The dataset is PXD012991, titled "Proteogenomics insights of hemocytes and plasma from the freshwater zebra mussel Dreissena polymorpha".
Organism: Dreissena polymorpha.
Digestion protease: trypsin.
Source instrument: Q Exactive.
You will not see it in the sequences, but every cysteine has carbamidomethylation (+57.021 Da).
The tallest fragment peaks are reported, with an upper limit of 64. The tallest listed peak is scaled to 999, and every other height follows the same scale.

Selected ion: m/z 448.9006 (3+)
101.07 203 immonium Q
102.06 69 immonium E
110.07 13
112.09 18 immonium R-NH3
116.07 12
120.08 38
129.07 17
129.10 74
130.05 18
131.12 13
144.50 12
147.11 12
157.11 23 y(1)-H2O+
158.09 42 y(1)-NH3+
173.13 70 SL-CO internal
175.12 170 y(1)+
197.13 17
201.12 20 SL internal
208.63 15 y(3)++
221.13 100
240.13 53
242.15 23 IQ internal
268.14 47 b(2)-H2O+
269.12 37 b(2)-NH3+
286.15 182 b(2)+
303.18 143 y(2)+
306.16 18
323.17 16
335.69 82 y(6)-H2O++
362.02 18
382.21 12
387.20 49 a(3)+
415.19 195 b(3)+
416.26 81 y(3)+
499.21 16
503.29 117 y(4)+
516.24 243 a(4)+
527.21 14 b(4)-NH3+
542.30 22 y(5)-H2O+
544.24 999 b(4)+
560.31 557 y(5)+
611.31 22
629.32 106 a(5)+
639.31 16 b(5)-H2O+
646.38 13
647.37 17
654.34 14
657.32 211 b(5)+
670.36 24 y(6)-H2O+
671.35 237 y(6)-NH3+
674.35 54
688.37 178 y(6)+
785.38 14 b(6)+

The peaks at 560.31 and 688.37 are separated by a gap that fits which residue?
They sit 128.06 apart, and that matches glutamine (Q) (residue mass 128.06).

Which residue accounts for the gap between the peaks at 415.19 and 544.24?
The residue matching the gap of 129.05 is glutamate (E), residue mass 129.04.

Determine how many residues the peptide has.
The peptide is 11 residues long.

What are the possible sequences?
REEEIQGSLQR
Posterior probability: 99%

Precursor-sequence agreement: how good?
Theory gives m/z 448.9004; the error is then +0.5 ppm.

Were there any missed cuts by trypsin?
1 missed: after R1.